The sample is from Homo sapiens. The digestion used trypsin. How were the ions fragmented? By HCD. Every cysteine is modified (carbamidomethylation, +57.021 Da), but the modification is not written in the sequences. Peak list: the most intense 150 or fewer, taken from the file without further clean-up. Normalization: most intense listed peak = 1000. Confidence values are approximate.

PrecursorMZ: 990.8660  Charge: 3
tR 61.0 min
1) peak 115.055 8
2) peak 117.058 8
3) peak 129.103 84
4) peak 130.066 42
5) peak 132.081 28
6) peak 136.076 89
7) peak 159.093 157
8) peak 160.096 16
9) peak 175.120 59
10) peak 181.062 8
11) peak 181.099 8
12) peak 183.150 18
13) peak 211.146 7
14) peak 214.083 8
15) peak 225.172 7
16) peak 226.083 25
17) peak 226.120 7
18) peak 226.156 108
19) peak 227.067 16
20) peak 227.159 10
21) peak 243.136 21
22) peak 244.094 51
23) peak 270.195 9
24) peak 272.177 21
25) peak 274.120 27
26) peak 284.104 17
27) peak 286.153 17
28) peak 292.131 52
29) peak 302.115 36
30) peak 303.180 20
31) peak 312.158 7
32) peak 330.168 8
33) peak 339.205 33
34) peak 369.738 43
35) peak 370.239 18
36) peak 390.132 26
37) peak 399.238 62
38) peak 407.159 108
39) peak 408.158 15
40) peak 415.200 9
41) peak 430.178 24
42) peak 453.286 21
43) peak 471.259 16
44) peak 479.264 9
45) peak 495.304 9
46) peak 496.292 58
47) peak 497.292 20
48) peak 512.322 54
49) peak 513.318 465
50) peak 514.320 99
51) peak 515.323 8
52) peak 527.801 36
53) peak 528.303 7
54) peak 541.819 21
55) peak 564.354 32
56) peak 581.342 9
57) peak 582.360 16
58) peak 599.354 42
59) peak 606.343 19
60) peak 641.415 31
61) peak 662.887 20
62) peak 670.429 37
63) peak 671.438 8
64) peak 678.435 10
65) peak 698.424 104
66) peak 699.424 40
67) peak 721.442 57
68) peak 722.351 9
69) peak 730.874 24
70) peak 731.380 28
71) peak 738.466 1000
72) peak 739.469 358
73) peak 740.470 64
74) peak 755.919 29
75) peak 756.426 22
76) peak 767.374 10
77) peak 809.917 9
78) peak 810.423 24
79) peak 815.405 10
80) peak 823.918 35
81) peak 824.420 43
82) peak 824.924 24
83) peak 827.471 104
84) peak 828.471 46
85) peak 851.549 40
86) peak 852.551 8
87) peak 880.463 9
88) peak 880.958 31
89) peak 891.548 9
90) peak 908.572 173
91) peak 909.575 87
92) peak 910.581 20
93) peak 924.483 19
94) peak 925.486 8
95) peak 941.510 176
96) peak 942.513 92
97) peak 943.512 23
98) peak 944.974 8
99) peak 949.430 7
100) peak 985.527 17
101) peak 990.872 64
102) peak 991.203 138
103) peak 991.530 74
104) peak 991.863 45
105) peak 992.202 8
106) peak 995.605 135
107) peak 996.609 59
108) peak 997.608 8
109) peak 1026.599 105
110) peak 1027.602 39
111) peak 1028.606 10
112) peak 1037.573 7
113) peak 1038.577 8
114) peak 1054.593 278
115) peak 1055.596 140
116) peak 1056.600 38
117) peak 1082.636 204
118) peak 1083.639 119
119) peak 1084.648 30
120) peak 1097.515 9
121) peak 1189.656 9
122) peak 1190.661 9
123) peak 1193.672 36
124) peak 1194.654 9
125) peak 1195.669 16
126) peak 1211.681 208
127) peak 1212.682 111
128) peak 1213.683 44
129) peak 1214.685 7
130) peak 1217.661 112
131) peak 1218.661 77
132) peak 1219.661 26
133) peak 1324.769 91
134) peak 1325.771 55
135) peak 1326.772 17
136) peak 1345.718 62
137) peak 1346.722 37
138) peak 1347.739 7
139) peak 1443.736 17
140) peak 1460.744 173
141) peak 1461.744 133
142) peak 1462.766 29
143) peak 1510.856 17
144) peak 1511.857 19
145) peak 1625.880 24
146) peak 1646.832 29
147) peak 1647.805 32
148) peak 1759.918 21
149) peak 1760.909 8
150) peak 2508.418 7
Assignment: RLELSVENIYQDWLESSGIPKPLQR [near certain, 99%]
Modified residues: none | Elemental formula: C133H212N36O41 | Precursor error: +5.1 ppm | Matched intensity: 93% | Bond coverage: 22 of 24 | Protein: Aminopeptidase O (AOPEP, Q8N6M6) | Position in protein: 639-663 | Neutral mass: 2969.576 Da
Annotation: {"738.466": "y6", "513.318": "y4", "739.469": "y6 isotope", "1054.593": "b9", "1211.681": "y11", "1082.636": "y10", "941.510": "b8", "908.572": "y8", "1460.744": "b12", "159.093": "immonium W", "1055.596": "b9 isotope", "991.203": "p^3+ isotope", "995.605": "y9", "1461.744": "b12 isotope", "1083.639": "y10 isotope", "1217.661": "b10", "1212.682": "y11 isotope", "226.156": "internal PK", "407.159": "internal YQD", "1026.599": "a9", "698.424": "b6", "827.471": "b7", "514.320": "y4 isotope", "942.513": "b8 isotope", "1324.769": "y12", "136.076": "immonium Y", "909.575": "y8 isotope", "1218.661": "b10 isotope", "991.530": "p^3+ 2nd isotope", "990.872": "p^3+", "740.470": "y6 2nd isotope", "1345.718": "b11", "399.238": "b3", "996.609": "y9 isotope", "175.120": "y1", "496.292": "y4-NH3", "721.442": "y6-NH3", "1325.771": "y12 isotope", "512.322": "b4", "292.131": "internal YQ", "244.094": "internal EN", "828.471": "b7 isotope", "991.863": "p^3+ 3rd isotope", "1213.683": "y11 2nd isotope", "824.420": "b13^2+ isotope", "369.738": "y6^2+", "599.354": "b5", "699.424": "b6 isotope", "851.549": "y7", "1027.602": "a9 isotope", "1056.600": "b9 2nd isotope", "670.429": "a6", "1346.722": "b11 isotope", "527.801": "b9^2+", "1193.672": "y11-H2O", "302.115": "internal DW", "823.918": "b13^2+", "339.205": "internal PLQ", "564.354": "internal PKPLQ", "641.415": "y5", "1084.648": "y10 2nd isotope", "1646.832": "b13", "755.919": "y13^2+", "731.380": "b12^2+ isotope", "274.120": "internal DW-CO", "1219.661": "b10 2nd isotope", "226.083": "internal EN-H2O", "1625.880": "y14", "730.874": "b12^2+", "824.924": "b13^2+ 2nd isotope", "430.178": "internal QDW", "943.512": "b8 2nd isotope", "756.426": "y13^2+ isotope", "243.136": "internal LE", "1759.918": "b14", "541.819": "y10^2+", "662.887": "y12^2+", "910.581": "y8 2nd isotope", "303.180": "y2", "497.292": "y4-NH3 isotope", "606.343": "y11^2+", "1511.857": "y13 isotope", "924.483": "b8-NH3", "370.239": "y6^2+ isotope", "183.150": "internal IP-CO", "1510.856": "y13", "1326.772": "y12 2nd isotope", "286.153": "y2-NH3", "471.259": "b8^2+", "160.096": "immonium W isotope", "408.158": "internal YQD isotope", "227.159": "internal PK isotope", "1028.606": "a9 2nd isotope", "815.405": "b13-NH3^2+", "270.195": "b2", "1194.654": "y11-NH3", "495.304": "y4-H2O", "880.463": "b14^2+", "891.548": "y8-NH3", "581.342": "b5-H2O", "415.200": "internal DWL", "925.486": "b8-NH3 isotope", "997.608": "y9 2nd isotope", "330.168": "internal ELS", "852.551": "y7 isotope", "1038.577": "b9-NH3 isotope", "1760.909": "b14 isotope", "944.974": "b15^2+", "515.323": "y4 2nd isotope", "528.303": "b9^2+ isotope", "211.146": "internal IP", "1037.573": "b9-NH3", "312.158": "internal ELS-H2O", "1214.685": "y11 3rd isotope"}